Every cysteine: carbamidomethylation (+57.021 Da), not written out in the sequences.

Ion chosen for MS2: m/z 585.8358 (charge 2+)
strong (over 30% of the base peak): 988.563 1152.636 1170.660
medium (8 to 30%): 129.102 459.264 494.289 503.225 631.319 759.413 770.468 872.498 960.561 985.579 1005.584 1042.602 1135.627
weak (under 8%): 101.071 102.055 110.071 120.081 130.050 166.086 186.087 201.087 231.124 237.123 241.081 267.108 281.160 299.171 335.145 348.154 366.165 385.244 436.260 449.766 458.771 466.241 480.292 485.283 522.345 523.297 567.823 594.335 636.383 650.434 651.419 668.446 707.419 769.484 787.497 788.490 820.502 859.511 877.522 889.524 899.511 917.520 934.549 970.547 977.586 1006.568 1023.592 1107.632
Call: QGLLKKHEAF
Confidence: 99%
Modifications: none; Molecular formula: C54H87N15O14; Mass error: +1.2 ppm; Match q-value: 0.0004; Precursor neutral mass: 1169.657 Da
Annotated peaks: 101.071 a1; 102.055 imm. E; 110.071 imm. H; 120.081 imm. F; 166.086 y1; 186.087 b2; 201.087 int. EA; 237.123 y2; 267.108 int. HE; 281.160 b3-H2O; 299.171 b3; 348.154 y3-H2O; 366.165 y3; 458.771 b8-H2O^2; 459.264 b8-NH3^2; 466.241 int. KHEA; 494.289 b9-H2O^2; 503.225 y4; 523.297 int. KKHE; 631.319 y5; 650.434 b6-H2O; 651.419 b6-NH3; 668.446 b6; 759.413 y6; 787.497 b7-H2O; 872.498 y7; 917.520 b8-NH3; 934.549 b8; 977.586 a9; 985.579 y8; 988.563 b9-NH3; 1005.584 b9; 1042.602 y9; 1170.660 p

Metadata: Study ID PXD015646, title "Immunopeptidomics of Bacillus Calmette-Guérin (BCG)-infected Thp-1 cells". Experimental condition: organism: Homo sapiens infected with Mycobacterium bovis BCG; strain: THP-1; material: macrophage-like cells (PMA-differentiated); treatment: infection with BCG-GFP; extract: HLA class I-bound peptides (W6/32 immunoprecipitation); fraction: pooled odd HPLC fractions. No protease step here; the peptides were measured undigested. Data were collected on Orbitrap Fusion Lumos.